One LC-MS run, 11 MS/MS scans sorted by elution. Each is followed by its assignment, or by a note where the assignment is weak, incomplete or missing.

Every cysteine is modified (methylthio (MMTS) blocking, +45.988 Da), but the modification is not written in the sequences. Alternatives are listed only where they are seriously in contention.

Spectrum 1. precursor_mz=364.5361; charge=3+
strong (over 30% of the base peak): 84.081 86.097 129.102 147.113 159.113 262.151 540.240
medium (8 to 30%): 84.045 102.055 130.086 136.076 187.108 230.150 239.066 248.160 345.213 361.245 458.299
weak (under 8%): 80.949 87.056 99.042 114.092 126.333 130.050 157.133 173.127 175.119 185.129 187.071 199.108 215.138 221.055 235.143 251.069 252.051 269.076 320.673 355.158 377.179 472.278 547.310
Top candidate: KVTESGEITK [fairly confident, 90%]
Molecular formula: C46H82N12O18
Intensity explained: 41%
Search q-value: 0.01
Observed mass: 1090.586 Da
Ion assignments:
  147.113 y1
  248.160 y2
  361.245 y3
  547.310 y5
  129.102 y1-H2O
  130.086 y1-NH3
  230.150 y2-H2O
  472.278 y4-H2O
  84.045 immonium E-H2O
  84.081 immonium K-NH3
  86.097 immonium L/I
  102.055 immonium E

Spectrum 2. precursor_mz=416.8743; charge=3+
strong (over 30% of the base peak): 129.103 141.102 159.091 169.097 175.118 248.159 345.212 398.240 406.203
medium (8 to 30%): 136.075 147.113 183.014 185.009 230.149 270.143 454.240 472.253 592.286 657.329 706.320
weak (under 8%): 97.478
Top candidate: KAGGASAGGWGSSR [fairly confident, 90%]
Molecular formula: C51H81N19O18
Intensity explained: 41%
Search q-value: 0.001
Observed mass: 1247.601 Da
Ion assignments:
  175.118 y1
  406.203 y4
  592.286 y5
  706.320 y7
  472.253 b6
  657.329 b9
  454.240 b6-H2O
  159.091 immonium W

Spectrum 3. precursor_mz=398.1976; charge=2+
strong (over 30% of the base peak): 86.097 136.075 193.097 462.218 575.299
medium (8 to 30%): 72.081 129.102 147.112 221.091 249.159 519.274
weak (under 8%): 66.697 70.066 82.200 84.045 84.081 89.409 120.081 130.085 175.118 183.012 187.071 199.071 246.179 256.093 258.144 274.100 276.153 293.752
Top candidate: GYLGEEK [fairly confident, 95%]
Molecular formula: C35H54N8O13
Intensity explained: 77%
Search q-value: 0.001
Observed mass: 794.381 Da
Ion assignments:
  147.112 y1
  276.153 y2
  462.218 y4
  575.299 y5
  221.091 b2
  129.102 y1-H2O
  130.085 y1-NH3
  258.144 y2-H2O
  193.097 a2
  187.071 int(GE)
  84.045 immonium E-H2O
  84.081 immonium K-NH3
  86.097 immonium L/I
  136.075 immonium Y

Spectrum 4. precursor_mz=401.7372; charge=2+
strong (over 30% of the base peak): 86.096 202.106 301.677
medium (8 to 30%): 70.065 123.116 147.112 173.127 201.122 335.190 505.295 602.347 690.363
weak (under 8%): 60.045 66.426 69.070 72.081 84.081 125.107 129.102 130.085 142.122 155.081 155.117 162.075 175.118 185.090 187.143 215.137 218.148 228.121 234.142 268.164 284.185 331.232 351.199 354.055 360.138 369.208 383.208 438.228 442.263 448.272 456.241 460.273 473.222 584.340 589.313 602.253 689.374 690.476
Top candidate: LSPGITSK [confident, 99%]
Molecular formula: C35H63N9O12
Intensity explained: 67%
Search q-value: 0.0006
Observed mass: 801.460 Da
Ion assignments:
  147.112 y1
  234.142 y2
  335.190 y3
  448.272 y4
  505.295 y5
  602.347 y6
  301.677 y6(2+)
  689.374 y7
  201.122 b2
  129.102 y1-H2O
  130.085 y1-NH3
  584.340 y6-H2O
  173.127 a2
  155.081 int(PG)
  185.090 int(SP)
  187.143 int(IT-CO)
  215.137 int(IT)
  268.164 int(PGI)
  369.208 int(PGIT)
  456.241 int(PGITS)
  60.045 immonium S
  70.065 immonium P
  84.081 immonium K-NH3
  86.096 immonium L/I

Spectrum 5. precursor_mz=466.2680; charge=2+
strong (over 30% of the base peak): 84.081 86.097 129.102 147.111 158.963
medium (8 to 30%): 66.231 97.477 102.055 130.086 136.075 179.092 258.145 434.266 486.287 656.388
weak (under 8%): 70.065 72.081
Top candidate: KM[Oxidation]GLPIEK [fairly confident, 90%]
Molecular formula: C41H74N10O12S
Intensity explained: 78%
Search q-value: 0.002
Observed mass: 930.521 Da
Ion assignments:
  147.111 y1
  486.287 y4
  656.388 b6
  129.102 y1-H2O
  130.086 y1-NH3
  258.145 y2-H2O
  434.266 parent-CH4SO(2+)
  70.065 immonium P
  84.081 immonium K-NH3
  86.097 immonium L/I
  102.055 immonium E

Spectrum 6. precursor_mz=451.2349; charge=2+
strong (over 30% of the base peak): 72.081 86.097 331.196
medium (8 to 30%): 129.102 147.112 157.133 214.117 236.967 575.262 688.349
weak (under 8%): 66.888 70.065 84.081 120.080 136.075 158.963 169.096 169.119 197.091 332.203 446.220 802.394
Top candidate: VNLEDPSK [confident, 99%]
Molecular formula: C38H64N10O15
Intensity explained: 80%
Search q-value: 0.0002
Observed mass: 900.455 Da
Ion assignments:
  147.112 y1
  331.196 y3
  446.220 y4
  575.262 y5
  688.349 y6
  802.394 y7
  214.117 b2
  129.102 y1-H2O
  197.091 b2-NH3
  70.065 immonium P
  72.081 immonium V
  84.081 immonium K-NH3
  86.097 immonium L/I

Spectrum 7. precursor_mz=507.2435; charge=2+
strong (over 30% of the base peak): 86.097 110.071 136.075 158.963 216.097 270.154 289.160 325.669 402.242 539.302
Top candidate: [Gln->pyro-Glu]-QYAEHLNR [fairly confident, 90%]
Molecular formula: C44H64N14O14
Intensity explained: 73%
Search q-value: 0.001
Observed mass: 1012.472 Da
Ion assignments:
  289.160 y2
  402.242 y3
  539.302 y4
  270.154 y4(2+)
  325.669 y5-H2O(2+)
  86.097 immonium L/I
  110.071 immonium H
  136.075 immonium Y

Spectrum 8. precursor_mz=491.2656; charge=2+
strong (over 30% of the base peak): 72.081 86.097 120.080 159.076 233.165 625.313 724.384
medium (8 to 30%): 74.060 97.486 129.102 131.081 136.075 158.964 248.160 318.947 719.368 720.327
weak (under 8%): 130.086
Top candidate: no confident match
Observed mass: 980.517 Da

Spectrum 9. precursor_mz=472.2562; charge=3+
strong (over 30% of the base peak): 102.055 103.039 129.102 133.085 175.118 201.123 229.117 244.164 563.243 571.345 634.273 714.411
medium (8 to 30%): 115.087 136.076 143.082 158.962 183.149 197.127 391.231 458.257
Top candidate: KTDIIPIASGEDR [fairly confident, 90%]
Molecular formula: C60H103N17O22
Intensity explained: 55%
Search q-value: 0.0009
Observed mass: 1413.747 Da
Ion assignments:
  175.118 y1
  563.243 y5
  634.273 y6
  458.257 b4
  571.345 b5
  201.123 int(DI-CO)
  229.117 int(DI)
  102.055 immonium E

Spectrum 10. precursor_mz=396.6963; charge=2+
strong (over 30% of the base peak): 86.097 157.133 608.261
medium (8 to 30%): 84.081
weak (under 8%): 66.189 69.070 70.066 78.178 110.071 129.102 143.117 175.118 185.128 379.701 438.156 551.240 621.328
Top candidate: ALGINCR [fairly confident, 95%]
Molecular formula: C31H57N11O9S2
Intensity explained: 82%
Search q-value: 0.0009
Observed mass: 791.378 Da
Ion assignments:
  175.118 y1
  438.156 y3
  551.240 y4
  608.261 y5
  185.128 b2
  157.133 a2
  86.097 immonium L/I

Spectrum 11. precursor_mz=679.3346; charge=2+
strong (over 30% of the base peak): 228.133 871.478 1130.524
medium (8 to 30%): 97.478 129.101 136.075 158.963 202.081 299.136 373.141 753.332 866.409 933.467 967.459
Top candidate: INYTIDESFQK [fairly confident, 90%]
Molecular formula: C61H92N14O21
Intensity explained: 50%
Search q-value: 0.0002
Observed mass: 1356.655 Da
Ion assignments:
  753.332 y6
  866.409 y7
  967.459 y8
  1130.524 y9
  228.133 b2
  129.101 y1-H2O
  136.075 immonium Y

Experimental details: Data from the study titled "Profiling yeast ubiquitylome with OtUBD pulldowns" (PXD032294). The sample material stems from Saccharomyces cerevisiae. Cleavage enzyme: trypsin. Data were collected on Q Exactive.